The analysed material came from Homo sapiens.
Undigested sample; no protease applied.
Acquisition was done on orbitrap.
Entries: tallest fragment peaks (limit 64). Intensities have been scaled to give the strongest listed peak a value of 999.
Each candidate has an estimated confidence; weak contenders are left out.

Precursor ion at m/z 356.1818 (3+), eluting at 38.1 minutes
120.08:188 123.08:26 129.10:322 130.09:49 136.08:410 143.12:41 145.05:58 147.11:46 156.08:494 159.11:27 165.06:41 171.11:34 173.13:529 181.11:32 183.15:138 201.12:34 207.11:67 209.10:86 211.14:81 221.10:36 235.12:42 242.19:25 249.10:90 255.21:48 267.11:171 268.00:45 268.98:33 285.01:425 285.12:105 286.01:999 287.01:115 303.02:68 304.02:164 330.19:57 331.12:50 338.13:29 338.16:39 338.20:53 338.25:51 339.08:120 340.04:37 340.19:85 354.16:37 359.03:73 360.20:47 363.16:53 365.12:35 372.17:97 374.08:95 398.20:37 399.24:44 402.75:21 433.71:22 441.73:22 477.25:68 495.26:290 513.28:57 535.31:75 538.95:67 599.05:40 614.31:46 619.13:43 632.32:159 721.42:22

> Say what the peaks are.
mz,ion
156.08,y1+
285.12,y2+
398.20,y3+
495.26,y4+
632.32,y5+
433.71,y7++
201.12,b2+
267.11,y2-H2O+
477.25,y4-H2O+
614.31,y5-H2O+
173.13,a2+
340.19,internal PIE
372.17,internal YAH
136.08,imm Y

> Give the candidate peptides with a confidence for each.
SLYAHPIEH (99%)

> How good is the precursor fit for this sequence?
Since the calculated m/z is 356.1821, the error works out to -0.7 ppm.